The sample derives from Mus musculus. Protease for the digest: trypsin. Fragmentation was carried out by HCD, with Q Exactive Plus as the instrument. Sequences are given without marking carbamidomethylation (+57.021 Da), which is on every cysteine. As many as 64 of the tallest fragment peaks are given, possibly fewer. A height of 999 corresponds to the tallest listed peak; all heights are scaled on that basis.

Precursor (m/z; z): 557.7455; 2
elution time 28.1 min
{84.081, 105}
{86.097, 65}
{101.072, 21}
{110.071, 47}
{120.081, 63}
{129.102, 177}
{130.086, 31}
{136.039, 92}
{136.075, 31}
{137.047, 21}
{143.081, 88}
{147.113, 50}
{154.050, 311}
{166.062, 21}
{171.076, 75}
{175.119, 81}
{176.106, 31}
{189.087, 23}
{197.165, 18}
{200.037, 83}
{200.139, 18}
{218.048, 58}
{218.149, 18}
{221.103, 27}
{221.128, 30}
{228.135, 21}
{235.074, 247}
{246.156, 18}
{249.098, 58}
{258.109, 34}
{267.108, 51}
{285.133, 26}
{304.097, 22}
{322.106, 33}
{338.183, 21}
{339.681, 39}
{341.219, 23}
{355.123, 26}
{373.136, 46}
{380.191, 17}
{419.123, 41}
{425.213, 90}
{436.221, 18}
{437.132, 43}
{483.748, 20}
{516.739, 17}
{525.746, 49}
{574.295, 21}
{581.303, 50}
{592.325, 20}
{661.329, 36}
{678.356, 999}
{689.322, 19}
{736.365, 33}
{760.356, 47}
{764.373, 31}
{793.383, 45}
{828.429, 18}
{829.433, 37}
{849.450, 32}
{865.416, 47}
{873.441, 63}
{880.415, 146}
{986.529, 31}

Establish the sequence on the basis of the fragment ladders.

In neutral form, the 2+ precursor at m/z 557.7455 has a mass of 1113.476 Da.

Take water plus a proton (19.018) as the start and read the y series from the C-terminus:
y1 175.119: +156.101 = R
y2 338.183: +163.064 = Y
y3 425.213: +87.030 = S
y? 581.303: +156.090 = a gap that could be R, or G + V
y? 678.356: +97.053 = P
y? 793.383: +115.027 = D
y? 880.415: +87.032 = S
What remains between the final y ion and the whole peptide (MH+)? 234.07 = a gap that could be M(+15.99) + S

With a proton (1.007) as the starting point, the b ladder from the N-terminus reads:
b2 235.074: +234.067 = a gap that could be M(+15.99) + S
b3 322.106: +87.032 = S
b4 437.132: +115.026 = D

Sequence with mass gaps: <gap 234.067>SDP<gap 156.090>SYR.

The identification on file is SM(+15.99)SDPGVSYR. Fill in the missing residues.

234.067: SM(+15.99), 234.067 by calculation
156.090: GV, 156.090 by calculation
Whole peptide: calculated 1113.476 Da, measured 1113.476.

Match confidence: very high
Fragment assignments:
136.075 → immonium Y
171.076 → b2-CH4SO
175.119 → y1
235.074 → b2
258.109 → b3-CH4SO
304.097 → b3-H2O
322.106 → b3
338.183 → y2
339.681 → y6^2
373.136 → b4-CH4SO
419.123 → b4-H2O
425.213 → y3
437.132 → b4
525.746 → parent-CH4SO^2
581.303 → y5
661.329 → y6-NH3
678.356 → y6
793.383 → y7
880.415 → y8